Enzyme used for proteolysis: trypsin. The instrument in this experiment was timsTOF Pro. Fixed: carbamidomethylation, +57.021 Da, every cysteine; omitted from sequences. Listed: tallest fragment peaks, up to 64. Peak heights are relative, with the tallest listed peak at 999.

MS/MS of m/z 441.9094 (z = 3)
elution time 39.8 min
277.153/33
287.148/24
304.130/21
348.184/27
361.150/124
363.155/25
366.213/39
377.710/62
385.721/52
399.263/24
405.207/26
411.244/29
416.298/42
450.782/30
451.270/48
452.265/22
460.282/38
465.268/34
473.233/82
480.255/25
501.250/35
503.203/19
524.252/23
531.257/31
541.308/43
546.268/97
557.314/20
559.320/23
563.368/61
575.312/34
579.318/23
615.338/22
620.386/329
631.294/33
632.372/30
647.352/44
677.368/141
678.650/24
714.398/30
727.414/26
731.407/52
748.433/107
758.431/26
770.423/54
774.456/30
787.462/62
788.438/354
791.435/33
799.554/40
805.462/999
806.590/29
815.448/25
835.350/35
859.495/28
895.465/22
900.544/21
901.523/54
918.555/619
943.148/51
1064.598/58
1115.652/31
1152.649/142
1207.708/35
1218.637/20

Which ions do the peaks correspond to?
416.298 (y3) | 563.368 (y4) | 620.386 (y5) | 748.433 (y6) | 805.462 (y7) | 918.555 (y8) | 541.308 (y9^2) | 1152.649 (y10) | 731.407 (y6-17) | 366.213 (y6-17^2) | 788.438 (y7-17) | 901.523 (y8-17) | 451.270 (y8-17^2) | 1064.598 (y9-17) | 501.250 (b5-18) | 524.252 (b10-17^2) | 277.153 (YL internal)

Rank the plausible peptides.
GNAYLGQGFRIK
Confidence: firm

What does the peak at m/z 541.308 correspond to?
The peak at m/z 541.308 comes from y9^2, that is, the last 9 residues (YLGQGFRIK), charge 2+.

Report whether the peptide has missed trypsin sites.
Yes: after R10 (1 in all).

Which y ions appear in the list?
y3, y4, y5, y6, y7, y8, y9 and y10.